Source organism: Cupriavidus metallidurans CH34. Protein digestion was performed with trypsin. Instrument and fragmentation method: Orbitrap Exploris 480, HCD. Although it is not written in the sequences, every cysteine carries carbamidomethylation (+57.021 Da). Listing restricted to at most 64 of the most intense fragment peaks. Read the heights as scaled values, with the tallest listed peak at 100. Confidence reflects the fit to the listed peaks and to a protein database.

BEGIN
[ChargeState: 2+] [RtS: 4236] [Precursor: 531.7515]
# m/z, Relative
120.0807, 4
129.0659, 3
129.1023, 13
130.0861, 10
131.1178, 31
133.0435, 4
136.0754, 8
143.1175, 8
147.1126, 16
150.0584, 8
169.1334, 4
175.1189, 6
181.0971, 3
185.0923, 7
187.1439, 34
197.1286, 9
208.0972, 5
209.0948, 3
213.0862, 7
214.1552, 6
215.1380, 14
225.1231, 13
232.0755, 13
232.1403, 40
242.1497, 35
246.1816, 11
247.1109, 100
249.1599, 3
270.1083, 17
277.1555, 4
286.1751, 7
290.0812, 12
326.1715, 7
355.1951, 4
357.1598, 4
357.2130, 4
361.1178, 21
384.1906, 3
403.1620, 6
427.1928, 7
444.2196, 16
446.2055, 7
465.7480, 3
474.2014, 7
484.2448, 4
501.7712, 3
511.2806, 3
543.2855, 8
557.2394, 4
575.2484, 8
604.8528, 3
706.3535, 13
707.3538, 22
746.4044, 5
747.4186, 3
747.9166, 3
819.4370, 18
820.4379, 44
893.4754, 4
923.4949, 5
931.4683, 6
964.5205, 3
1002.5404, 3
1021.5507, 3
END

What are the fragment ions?
y1 +M at 150.0584 | y2 +P at 247.1109 | b2 +TI at 215.1380 | b3 +A at 286.1751 | b4 +C at 446.2055 | b5 +E at 575.2484 | y3-H2O at 357.1598 | b2-H2O at 197.1286 | b5-H2O at 557.2394 | a2 at 187.1439 | ACE internal at 361.1178 | CEI internal at 403.1620 | IACE internal at 474.2014 | imm C(cam) at 133.0435

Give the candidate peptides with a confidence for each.
* TIACEIQPM (near certain)